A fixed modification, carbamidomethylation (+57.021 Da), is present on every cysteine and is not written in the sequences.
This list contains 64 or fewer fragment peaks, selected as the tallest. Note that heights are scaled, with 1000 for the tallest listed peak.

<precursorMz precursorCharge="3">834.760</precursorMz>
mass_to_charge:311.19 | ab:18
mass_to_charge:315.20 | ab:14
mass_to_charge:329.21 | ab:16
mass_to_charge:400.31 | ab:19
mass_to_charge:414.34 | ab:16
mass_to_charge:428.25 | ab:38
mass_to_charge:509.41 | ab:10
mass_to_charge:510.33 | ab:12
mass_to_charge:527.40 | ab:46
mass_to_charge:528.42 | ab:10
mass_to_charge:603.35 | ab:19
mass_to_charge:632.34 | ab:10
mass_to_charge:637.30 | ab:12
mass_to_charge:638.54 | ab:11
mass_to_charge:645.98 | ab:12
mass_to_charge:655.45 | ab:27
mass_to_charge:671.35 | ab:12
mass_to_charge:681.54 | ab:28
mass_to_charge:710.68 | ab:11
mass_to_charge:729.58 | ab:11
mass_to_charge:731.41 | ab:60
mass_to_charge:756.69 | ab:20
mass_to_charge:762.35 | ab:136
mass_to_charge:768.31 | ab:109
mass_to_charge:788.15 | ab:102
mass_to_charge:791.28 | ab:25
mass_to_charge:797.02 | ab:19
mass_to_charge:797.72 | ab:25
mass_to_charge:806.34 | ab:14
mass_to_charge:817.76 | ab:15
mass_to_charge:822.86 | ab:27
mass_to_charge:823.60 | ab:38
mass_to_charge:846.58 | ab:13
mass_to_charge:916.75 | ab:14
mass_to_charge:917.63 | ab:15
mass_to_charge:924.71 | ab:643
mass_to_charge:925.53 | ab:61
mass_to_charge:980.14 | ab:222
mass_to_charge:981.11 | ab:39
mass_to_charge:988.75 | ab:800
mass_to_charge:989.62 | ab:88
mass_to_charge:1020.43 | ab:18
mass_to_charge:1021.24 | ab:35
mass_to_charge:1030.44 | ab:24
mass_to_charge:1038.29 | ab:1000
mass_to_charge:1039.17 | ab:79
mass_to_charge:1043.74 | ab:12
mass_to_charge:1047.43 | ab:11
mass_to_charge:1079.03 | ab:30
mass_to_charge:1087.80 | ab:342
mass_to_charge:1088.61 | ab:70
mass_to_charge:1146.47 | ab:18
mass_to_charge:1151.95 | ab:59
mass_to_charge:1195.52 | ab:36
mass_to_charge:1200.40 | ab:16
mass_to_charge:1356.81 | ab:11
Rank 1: ISQVVQWSNVAMEIADKWQNR
Match confidence: 99%
Competing matches: none in contention
Modified residues: none
Intensity explained: 75%
Cleavages seen: 9 of 20
Neutral mass: 2501.258 Da
Peaks accounted for: y17^2+ at 1038.29 | y16^2+ at 988.75 | y15^2+ at 924.71 | y18^2+ at 1087.80 | y19-18^3+ at 762.35 | y19^3+ at 768.31 | y13^2+ at 788.15 | y5 at 731.41 | y19^2+ at 1151.95 | b5 at 527.40 | b7-18 at 823.60 | b4 at 428.25 | y11^2+ at 681.54 | b6 at 655.45 | y8 at 1030.44 | b5 M+1 at 528.42

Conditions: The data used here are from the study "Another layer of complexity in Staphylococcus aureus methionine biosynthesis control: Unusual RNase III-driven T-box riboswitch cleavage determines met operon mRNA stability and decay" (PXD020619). Source species: Staphylococcus aureus subsp. aureus str. Newman. The enzyme used for digestion was trypsin. For these spectra the fragmentation method was CID. Fragment tolerance: 0.5 m/z.